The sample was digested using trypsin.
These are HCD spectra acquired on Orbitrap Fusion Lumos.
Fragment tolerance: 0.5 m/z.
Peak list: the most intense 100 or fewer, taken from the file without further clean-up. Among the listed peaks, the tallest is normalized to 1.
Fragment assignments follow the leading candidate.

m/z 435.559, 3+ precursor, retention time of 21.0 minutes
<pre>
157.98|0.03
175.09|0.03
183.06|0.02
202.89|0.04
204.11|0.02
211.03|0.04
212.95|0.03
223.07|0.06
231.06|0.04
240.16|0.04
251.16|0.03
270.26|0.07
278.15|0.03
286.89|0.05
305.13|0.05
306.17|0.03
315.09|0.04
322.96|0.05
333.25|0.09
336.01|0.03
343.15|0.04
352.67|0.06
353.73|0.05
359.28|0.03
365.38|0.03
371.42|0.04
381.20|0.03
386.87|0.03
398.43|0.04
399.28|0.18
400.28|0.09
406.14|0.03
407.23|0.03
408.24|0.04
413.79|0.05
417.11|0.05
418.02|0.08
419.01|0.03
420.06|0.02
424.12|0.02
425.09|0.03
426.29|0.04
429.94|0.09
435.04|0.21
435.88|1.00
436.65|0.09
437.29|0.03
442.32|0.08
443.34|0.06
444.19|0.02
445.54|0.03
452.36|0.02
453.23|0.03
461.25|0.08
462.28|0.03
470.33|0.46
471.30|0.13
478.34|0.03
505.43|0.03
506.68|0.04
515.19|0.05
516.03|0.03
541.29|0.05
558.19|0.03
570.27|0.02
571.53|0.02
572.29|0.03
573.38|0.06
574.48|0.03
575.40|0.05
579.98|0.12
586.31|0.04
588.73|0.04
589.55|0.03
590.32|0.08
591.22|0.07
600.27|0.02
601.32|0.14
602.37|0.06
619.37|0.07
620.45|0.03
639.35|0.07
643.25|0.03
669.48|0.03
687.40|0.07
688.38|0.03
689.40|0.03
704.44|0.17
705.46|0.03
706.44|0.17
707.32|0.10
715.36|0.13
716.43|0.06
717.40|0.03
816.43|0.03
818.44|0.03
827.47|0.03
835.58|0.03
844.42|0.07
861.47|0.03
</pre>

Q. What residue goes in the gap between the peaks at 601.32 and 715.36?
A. Gap 114.04: asparagine (N), residue mass 114.04.

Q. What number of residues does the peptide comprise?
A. 11 residues long.

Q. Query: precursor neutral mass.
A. Using (m/z − 1.00728) × 3, the mass is 1303.655 Da.

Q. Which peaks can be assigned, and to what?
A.
- y3 +GEK, 333.25
- y4 +K, 461.25
- y5 +E, 590.32
- y6 +N, 704.44
- y6++, 352.67
- b2 +RI, 270.26
- b3 +E, 399.28
- b4 +A, 470.33
- b5 +M, 601.32
- b6 +N, 715.36
- b7 +E, 844.42
- b10++ +KGE, 579.98
- b7-H2O++, 413.79
- a4, 442.32
- parent-H2O+++, 429.94
- y4 M+1, 462.28
- b4 M+1, 471.30
- b5 M+1, 602.37
- y6 M+1, 705.46
- b6 M+1, 716.43

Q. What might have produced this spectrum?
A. RIEAMNEKGEK
Conf.: 99%